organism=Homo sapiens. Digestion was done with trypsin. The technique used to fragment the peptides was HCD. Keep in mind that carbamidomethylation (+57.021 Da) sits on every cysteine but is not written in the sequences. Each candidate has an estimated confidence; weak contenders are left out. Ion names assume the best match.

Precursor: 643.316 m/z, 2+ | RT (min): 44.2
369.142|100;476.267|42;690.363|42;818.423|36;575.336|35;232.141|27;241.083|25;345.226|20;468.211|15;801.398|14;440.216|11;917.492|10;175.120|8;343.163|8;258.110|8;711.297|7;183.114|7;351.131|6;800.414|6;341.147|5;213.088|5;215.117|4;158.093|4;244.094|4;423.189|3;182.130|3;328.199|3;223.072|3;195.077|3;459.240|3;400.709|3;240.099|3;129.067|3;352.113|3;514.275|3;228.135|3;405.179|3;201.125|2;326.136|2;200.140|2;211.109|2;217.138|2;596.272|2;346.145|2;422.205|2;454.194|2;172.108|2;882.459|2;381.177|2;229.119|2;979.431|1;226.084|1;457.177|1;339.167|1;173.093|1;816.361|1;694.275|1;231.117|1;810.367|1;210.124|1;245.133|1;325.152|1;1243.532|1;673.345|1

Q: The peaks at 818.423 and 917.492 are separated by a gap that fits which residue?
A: Measured gap 99.069 versus residue mass 99.068: a match to valine (V).

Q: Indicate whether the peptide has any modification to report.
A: Yes, it carries cyclisation to pyroglutamate on the N-terminus.

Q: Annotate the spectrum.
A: y_1 = 175.12, y_2 = 232.14, y_3 = 345.23, y_4 = 476.27, y_5 = 575.34, y_6 = 690.36, y_7 = 818.42, y_8 = 917.49, b_2 = 241.08, b_3 = 369.14, b_4 = 468.21, b_5 = 596.27, b_6 = 711.30, b_7 = 810.37, y_1-NH3 = 158.09, y_2-NH3 = 215.12, y_3-NH3 = 328.20, y_7-H2O = 800.41, y_7-NH3 = 801.40, y_7-H2O^2 = 400.71, y_9-H2O^2 = 514.28, b_2-H2O = 223.07, b_3-H2O = 351.13, b_3-NH3 = 352.11, b_6-NH3 = 694.28, a_2 = 213.09, a_3 = 341.15, a_4 = 440.22, internal QV-CO = 200.14, internal ML-CO = 217.14, internal QV = 228.14, internal VM = 231.12, internal EQ-H2O = 240.10, internal QD = 244.09, internal ML = 245.13, internal EQ = 258.11, internal VQD = 343.16, internal DVM = 346.15

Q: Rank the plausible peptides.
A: (-17.03)-QEQVQDVMLGR
Conf.: near certain

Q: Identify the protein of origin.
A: Rho guanine nucleotide exchange factor 35 (ARHGEF35, A5YM69), residues 276 to 286; it is shared, with other genes numbering 1.

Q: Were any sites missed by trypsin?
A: It has none.